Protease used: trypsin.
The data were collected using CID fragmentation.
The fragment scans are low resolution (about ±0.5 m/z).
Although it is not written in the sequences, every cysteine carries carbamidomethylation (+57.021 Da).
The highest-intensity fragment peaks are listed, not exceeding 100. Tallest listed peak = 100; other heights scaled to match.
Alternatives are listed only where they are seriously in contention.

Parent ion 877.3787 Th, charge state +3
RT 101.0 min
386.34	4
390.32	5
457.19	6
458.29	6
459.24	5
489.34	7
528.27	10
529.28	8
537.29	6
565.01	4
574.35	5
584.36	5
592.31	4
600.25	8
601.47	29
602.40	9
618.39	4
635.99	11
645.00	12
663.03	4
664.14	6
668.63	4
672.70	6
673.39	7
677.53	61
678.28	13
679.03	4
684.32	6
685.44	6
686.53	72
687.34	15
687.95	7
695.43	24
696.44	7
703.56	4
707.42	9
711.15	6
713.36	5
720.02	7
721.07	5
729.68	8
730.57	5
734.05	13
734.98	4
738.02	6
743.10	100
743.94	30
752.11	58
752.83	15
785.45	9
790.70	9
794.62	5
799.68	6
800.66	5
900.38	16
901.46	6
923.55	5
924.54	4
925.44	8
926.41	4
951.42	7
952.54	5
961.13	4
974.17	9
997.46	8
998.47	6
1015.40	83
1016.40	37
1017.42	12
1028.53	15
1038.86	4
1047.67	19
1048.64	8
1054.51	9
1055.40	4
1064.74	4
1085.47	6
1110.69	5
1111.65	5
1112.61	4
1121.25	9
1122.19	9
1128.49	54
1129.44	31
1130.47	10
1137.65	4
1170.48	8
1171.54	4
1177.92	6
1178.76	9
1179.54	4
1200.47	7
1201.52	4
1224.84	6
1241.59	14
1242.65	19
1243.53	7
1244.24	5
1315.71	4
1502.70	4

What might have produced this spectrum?
  DAGIHHMYEM(ox)STLIDDTM(ox)FNEK: 90%
  DAGIHHM(ox)YEMSTLIDDTM(ox)FNEK: 10%
Positional isomers that this scan does not fully resolve.

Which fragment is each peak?
390.32 -> y3 | 537.29 -> y4 | 601.47 -> b10 2+ | 635.99 -> b11-H2O 2+ | 645.00 -> b11 2+ | 684.32 -> y5 | 686.53 -> b12-H2O 2+ | 695.43 -> b12 2+ | 743.10 -> b13-H2O 2+ | 752.11 -> b13 2+ | 785.45 -> y6 | 900.38 -> y7 | 901.46 -> y7 13C | 923.55 -> b16 2+ | 925.44 -> b8 | 926.41 -> b8 13C | 974.17 -> b17 2+ | 997.46 -> y8-H2O | 1015.40 -> y8 | 1016.40 -> y8 13C | 1047.67 -> b18 2+ | 1054.51 -> b9 | 1055.40 -> b9 13C | 1121.25 -> b19 2+ | 1128.49 -> y9 | 1129.44 -> y9 13C | 1137.65 -> y18 2+ | 1241.59 -> y10 | 1242.65 -> b21 2+ | 1502.70 -> b13

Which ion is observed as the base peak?
The m/z 743.10 peak is b13-H2O 2+, meaning the first 13 residues (DAGIHHMYEMSTL), charge 2+ after loss of water.

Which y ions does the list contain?
y3, y4, y5, y6, y7, y8, y9, y10 and y18.